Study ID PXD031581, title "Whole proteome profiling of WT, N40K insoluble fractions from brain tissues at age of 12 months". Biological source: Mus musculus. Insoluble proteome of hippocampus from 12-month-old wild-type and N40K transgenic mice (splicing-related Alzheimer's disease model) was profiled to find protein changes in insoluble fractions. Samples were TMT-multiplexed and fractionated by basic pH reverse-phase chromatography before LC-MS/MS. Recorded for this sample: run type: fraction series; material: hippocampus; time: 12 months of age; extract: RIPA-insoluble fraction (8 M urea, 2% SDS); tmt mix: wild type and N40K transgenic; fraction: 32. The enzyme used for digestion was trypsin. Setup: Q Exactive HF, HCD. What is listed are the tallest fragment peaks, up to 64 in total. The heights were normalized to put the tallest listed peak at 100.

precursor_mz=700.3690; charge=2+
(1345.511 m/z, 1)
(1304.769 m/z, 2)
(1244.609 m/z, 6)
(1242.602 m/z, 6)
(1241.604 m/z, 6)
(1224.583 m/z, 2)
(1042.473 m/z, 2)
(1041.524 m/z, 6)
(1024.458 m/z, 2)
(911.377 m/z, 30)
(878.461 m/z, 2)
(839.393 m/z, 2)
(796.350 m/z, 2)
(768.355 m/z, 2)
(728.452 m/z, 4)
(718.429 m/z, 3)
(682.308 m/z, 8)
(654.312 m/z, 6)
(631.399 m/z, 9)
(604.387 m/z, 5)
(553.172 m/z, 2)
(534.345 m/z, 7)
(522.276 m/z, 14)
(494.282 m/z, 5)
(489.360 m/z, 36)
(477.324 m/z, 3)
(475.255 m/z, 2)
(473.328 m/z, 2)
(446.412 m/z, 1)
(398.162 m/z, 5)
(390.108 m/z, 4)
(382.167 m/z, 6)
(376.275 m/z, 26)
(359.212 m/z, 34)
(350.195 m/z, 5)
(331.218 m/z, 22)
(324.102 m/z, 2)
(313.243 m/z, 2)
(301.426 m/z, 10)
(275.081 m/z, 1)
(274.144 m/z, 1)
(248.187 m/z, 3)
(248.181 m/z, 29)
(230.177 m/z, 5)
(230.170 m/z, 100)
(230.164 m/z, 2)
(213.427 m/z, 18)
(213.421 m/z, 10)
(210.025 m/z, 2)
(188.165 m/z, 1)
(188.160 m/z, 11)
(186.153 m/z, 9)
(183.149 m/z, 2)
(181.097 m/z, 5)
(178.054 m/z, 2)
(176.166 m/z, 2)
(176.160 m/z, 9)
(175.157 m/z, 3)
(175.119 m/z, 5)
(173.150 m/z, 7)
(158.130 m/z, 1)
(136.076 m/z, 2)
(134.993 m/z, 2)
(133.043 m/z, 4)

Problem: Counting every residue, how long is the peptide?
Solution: Peptide length = 7 residues.

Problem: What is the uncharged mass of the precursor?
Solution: Multiplying (m/z − 1.00728) by 2 gives a neutral mass of 1398.723 Da.

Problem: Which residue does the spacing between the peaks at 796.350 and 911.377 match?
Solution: Peak-to-peak difference 115.027; matches aspartate (D), residue mass 115.027.

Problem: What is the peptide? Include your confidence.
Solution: [+229.1629]-EYC[+57.0215]NDLK[+229.1629], firm, 99%

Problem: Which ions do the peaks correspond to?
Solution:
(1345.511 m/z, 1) ?
(1304.769 m/z, 2) ?
(1244.609 m/z, 6) ?
(1242.602 m/z, 6) ?
(1241.604 m/z, 6) ?
(1224.583 m/z, 2) ?
(1042.473 m/z, 2) ?
(1041.524 m/z, 6) y6
(1024.458 m/z, 2) b6
(911.377 m/z, 30) b5
(878.461 m/z, 2) y5
(839.393 m/z, 2) ?
(796.350 m/z, 2) b4
(768.355 m/z, 2) a4
(728.452 m/z, 4) ?
(718.429 m/z, 3) y4
(682.308 m/z, 8) b3
(654.312 m/z, 6) a3
(631.399 m/z, 9) ?
(604.387 m/z, 5) y3
(553.172 m/z, 2) internal YC[+57.0215]ND
(534.345 m/z, 7) ?
(522.276 m/z, 14) b2
(494.282 m/z, 5) a2
(489.360 m/z, 36) y2
(477.324 m/z, 3) ?
(475.255 m/z, 2) ?
(473.328 m/z, 2) ?
(446.412 m/z, 1) ?
(398.162 m/z, 5) ?
(390.108 m/z, 4) internal C[+57.0215]ND
(382.167 m/z, 6) ?
(376.275 m/z, 26) y1
(359.212 m/z, 34) b1
(350.195 m/z, 5) ?
(331.218 m/z, 22) a1
(324.102 m/z, 2) ?
(313.243 m/z, 2) ?
(301.426 m/z, 10) ?
(275.081 m/z, 1) ?
(274.144 m/z, 1) ?
(248.187 m/z, 3) ?
(248.181 m/z, 29) ?
(230.177 m/z, 5) ?
(230.170 m/z, 100) tag ion
(230.164 m/z, 2) ?
(213.427 m/z, 18) ?
(213.421 m/z, 10) ?
(210.025 m/z, 2) ?
(188.165 m/z, 1) ?
(188.160 m/z, 11) ?
(186.153 m/z, 9) ?
(183.149 m/z, 2) ?
(181.097 m/z, 5) ?
(178.054 m/z, 2) ?
(176.166 m/z, 2) ?
(176.160 m/z, 9) ?
(175.157 m/z, 3) ?
(175.119 m/z, 5) ?
(173.150 m/z, 7) ?
(158.130 m/z, 1) ?
(136.076 m/z, 2) immonium Y
(134.993 m/z, 2) ?
(133.043 m/z, 4) immonium C(cam)

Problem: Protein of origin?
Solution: Voltage-dependent calcium channel subunit alpha-2/delta-1 (Cacna2d1, O08532), residues 665 to 671.

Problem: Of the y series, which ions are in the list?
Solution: y1, y2, y3, y4, y5 and y6.